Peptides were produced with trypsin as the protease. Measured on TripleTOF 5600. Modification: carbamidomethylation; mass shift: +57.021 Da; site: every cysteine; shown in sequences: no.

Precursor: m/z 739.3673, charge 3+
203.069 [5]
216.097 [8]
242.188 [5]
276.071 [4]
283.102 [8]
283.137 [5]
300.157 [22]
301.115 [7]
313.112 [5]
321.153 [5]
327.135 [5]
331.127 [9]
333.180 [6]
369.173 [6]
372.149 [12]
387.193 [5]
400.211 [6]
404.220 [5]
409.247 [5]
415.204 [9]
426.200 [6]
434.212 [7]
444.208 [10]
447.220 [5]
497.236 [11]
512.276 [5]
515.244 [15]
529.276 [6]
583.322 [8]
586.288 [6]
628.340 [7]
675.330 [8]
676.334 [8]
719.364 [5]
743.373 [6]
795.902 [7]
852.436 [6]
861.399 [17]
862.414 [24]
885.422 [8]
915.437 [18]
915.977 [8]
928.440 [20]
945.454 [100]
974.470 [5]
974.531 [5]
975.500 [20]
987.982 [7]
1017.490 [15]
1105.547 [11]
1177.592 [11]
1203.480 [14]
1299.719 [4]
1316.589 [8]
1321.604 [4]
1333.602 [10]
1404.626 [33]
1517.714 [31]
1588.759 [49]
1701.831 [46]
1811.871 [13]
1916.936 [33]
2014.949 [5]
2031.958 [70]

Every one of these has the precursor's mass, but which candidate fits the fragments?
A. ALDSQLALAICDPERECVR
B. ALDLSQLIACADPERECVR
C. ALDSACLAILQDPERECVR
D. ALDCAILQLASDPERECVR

The answer is A, ALDSQLALAICDPERECVR.

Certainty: very high
Interpreted peaks:
y7	945.454
y17	2031.958
y13	1588.759
y14	1701.831
y11	1404.626
y16	1916.936
y12	1517.714
b3	300.157
y7-NH3	928.440
y15++	915.437
b5	515.244
y9-NH3	1203.480
y15-H2O	1811.871
b5-H2O	497.236
y10	1333.602
int. LDSQ	444.208
int. DSQ	331.127
int. SQ	216.097
y10-NH3	1316.589
b6	628.340
y3	434.212
b4-H2O	369.173
int. DSQ-H2O	313.112
b4	387.193
y5	719.364
y17-NH3	2014.949